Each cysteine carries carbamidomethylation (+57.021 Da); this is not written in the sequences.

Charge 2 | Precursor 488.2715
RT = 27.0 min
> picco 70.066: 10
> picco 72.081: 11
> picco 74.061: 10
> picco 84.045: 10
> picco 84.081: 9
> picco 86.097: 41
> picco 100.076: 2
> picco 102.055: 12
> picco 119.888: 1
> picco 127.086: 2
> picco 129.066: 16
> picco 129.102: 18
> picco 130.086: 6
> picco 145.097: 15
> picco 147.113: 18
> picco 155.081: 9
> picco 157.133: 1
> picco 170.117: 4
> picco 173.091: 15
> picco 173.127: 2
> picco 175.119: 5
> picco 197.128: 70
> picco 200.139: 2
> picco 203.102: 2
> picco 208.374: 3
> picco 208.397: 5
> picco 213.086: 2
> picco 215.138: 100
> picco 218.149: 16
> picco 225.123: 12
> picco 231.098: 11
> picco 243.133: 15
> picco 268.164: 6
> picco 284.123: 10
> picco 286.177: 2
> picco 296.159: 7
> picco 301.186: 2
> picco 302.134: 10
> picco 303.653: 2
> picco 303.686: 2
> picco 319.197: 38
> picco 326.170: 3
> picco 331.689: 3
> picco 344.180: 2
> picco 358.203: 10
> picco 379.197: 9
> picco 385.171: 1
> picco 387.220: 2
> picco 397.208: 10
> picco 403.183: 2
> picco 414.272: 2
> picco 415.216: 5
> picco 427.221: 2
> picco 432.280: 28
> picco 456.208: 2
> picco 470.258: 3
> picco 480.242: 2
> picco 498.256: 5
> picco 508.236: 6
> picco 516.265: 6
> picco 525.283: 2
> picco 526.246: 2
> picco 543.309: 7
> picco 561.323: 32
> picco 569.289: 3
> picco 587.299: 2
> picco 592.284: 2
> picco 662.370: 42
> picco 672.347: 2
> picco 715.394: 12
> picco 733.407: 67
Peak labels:
147.113  y1
218.149  y2
319.197  y3
432.280  y4
561.323  y5
662.370  y6
331.689  y6^2+
733.407  y7
243.133  b2
415.216  b4
129.102  y1-H2O
130.086  y1-NH3
200.139  y2-H2O
301.186  y3-H2O
414.272  y4-H2O
543.309  y5-H2O
715.394  y7-H2O
358.203  y7-H2O^2+
225.123  b2-H2O
296.159  b3-H2O
397.208  b4-H2O
526.246  b5-H2O
102.055  a1
215.138  a2
286.177  a3
387.220  a4
145.097  internal-AT-CO
155.081  internal-AT-H2O
173.091  internal-AT
203.102  internal-TE-CO
213.086  internal-TE-H2O
231.098  internal-TE
284.123  internal-ATE-H2O
302.134  internal-ATE
326.170  internal-TEI-H2O
344.180  internal-TEI
74.061  immonium T
84.045  immonium E-H2O
84.081  immonium K-NH3
86.097  immonium L/I
Possible identities:
* EIATEITAK, confident
Formula: C42H74N10O16 | Monoisotopic mass: 974.5284 Da | Precursor error: +0.0 ppm | Bond coverage: 7 of 8 | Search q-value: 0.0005 | Neutral mass: 974.528 Da | Order taken from the database: E1-I2

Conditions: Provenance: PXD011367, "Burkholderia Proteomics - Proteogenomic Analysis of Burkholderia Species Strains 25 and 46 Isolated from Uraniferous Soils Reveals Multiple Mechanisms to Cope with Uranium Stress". Species: Burkholderia sp. H5.7(2011). Cleavage enzyme: trypsin. The mass spectrometer used for acquisition was Q Exactive.